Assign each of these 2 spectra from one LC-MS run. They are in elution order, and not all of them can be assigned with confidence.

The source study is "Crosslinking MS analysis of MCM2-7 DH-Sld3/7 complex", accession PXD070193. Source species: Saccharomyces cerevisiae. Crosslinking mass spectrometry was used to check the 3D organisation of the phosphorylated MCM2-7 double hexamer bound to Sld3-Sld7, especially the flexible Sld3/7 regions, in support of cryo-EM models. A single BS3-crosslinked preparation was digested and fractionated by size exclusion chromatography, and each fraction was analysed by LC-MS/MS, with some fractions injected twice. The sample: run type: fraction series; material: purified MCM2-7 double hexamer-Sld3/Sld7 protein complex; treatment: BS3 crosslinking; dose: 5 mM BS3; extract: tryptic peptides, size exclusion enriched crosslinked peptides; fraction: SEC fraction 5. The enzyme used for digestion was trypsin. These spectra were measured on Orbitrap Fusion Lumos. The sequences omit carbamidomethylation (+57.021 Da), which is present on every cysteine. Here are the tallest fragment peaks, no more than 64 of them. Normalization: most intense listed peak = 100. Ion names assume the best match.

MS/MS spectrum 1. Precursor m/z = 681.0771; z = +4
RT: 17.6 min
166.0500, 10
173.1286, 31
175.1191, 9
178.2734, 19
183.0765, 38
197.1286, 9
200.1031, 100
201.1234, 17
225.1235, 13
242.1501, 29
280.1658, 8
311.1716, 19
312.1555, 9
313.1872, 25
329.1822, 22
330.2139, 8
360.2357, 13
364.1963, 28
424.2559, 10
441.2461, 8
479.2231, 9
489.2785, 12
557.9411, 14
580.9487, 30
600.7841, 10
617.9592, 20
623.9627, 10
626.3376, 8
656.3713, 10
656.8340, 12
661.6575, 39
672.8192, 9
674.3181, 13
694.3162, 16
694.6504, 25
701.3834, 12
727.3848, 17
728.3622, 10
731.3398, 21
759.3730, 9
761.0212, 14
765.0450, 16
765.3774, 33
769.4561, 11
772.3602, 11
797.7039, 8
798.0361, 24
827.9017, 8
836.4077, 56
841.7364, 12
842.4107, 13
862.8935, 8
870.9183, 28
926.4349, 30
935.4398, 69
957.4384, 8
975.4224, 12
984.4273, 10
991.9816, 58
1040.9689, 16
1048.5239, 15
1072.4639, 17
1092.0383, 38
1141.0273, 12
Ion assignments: 360.24 y3, 489.28 y4, 626.34 y5, 727.38 y6, 364.20 y6++, 842.41 y7, 957.44 y8, 479.22 y8++, 1072.46 y9, 600.78 y10++, 674.32 y11++, 731.34 y12++, 836.41 y14++, 557.94 y14+++, 984.43 y16++, 1040.97 y17++, 694.32 y17+++, 1141.03 y19++, 761.02 y19+++, 200.10 b2, 313.19 b3, 441.25 b4, 827.90 y14-NH3++, 870.92 y15-H3PO4++, 935.44 y16-H3PO4++, 975.42 y16-H2O++, 991.98 y17-H3PO4++, 1048.52 y18-H3PO4++, 1092.04 y19-H3PO4++, 183.08 b2-NH3, 173.13 int SI-CO, 201.12 int SI, 242.15 int QL, 311.17 int LQS-H2O, 329.18 int LQS, 694.65 y17+++ isotope
Peptide matches:
* AQLQSIIES[Phospho]PLNFKDDDTHEGRK	99%
Neutral mass: 2720.279 Da

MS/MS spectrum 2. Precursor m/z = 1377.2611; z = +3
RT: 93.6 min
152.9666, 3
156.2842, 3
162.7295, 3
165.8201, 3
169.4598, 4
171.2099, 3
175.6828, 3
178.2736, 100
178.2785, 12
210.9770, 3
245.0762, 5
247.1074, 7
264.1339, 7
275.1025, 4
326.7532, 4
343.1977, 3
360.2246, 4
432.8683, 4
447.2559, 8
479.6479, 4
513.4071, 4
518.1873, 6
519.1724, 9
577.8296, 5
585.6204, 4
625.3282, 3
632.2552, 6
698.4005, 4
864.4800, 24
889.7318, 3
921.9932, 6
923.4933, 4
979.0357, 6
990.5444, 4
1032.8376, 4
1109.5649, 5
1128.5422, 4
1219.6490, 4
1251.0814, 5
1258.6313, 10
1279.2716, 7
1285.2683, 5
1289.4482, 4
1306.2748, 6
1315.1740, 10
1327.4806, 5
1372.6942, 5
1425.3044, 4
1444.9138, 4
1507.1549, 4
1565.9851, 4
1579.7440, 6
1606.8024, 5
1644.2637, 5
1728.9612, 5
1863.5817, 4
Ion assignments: 360.22 y3, 447.26 y4, 990.54 y9, 864.48 y15++, 921.99 y16++, 1109.56 y19++, 343.20 y3-NH3, 275.10 b2-NH3, 518.19 b4-H2O, 519.17 b4-NH3, 632.26 b5-NH3, 264.13 a2, 625.33 int PLREE
Peptide matches:
* QYEDLENS[Phospho]DDDLLS[Phospho]DM[Oxidation]DIDPLREELTLESLSNVK	60%
Neutral mass: 4128.761 Da